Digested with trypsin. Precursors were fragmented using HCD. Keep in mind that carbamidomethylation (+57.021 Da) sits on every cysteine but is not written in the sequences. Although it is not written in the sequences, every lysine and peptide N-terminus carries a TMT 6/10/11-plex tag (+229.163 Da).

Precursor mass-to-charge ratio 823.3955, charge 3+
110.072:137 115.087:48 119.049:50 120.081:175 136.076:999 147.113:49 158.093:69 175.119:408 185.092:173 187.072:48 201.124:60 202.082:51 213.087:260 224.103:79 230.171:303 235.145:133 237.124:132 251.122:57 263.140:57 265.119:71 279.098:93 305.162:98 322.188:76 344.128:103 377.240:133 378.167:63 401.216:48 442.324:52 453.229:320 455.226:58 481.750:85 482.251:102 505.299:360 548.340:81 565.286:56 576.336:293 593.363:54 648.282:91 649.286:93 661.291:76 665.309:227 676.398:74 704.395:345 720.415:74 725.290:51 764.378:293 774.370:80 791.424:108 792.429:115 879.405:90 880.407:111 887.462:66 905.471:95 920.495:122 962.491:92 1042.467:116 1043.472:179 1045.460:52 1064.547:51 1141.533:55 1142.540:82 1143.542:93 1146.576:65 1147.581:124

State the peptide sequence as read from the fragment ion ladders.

For the precursor at m/z 823.3955 in charge state 3+, the neutral mass is 2467.165 Da.

Reading the y ions from the C-terminus, with water plus a proton (19.018) as the start:
y1 175.119: +156.101 = R
y2 322.188: +147.069 = F
y3 453.229: +131.041 = M
y5 665.309: +212.080 = perhaps D + P (order unknown)
y6 764.378: +99.069 = V
y7 879.405: +115.027 = D
y8 1042.467: +163.062 = Y
y9 1141.533: +99.066 = V
Interval from the last y ion to the full peptide (MH+): 1326.64 = an open gap

b ions: N-terminus first, starting mass one proton (1.007):
b1 377.240: +376.233 = F with the terminal +229.16
b2 505.299: +128.059 = Q
b3 576.336: +71.037 = A
b4 704.395: +128.059 = Q
b5 791.424: +87.029 = S
b6 905.471: +114.047 = N
b7 962.491: +57.020 = G

b 962.491 plus y 1141.533 differs from the neutral mass plus two protons by 365.16 = an open gap

The steps fix FQAQSNG(365.16 Da)VYDV(212.080 Da)MFR, where a mass stands for residues that they leave open.

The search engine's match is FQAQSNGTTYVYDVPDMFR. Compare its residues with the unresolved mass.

Gap 365.16 -> TTY (365.159)
Gap 212.080 -> PD (212.080)
Whole peptide: calculated 2467.168 Da, measured 2467.165.

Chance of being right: 99%
Assigned peaks:
175.119 y1
322.188 y2
453.229 y3
665.309 y5
764.378 y6
879.405 y7
1042.467 y8
1141.533 y9
377.240 b1
505.299 b2
576.336 b3
704.395 b4
791.424 b5
905.471 b6
962.491 b7
158.093 y1-NH3
305.162 y2-NH3
648.282 y5-NH3
887.462 b6-H2O
1146.576 b9-H2O
548.340 a3
676.398 a4
185.092 int. PD-CO
202.082 int. SN
213.087 int. PD
235.145 int. YV-CO
237.124 int. TY-CO
263.140 int. YV
265.119 int. TY
279.098 int. YD
344.128 int. PDM
378.167 int. VYD
120.081 imm. F
136.076 imm. Y
230.171 tag ion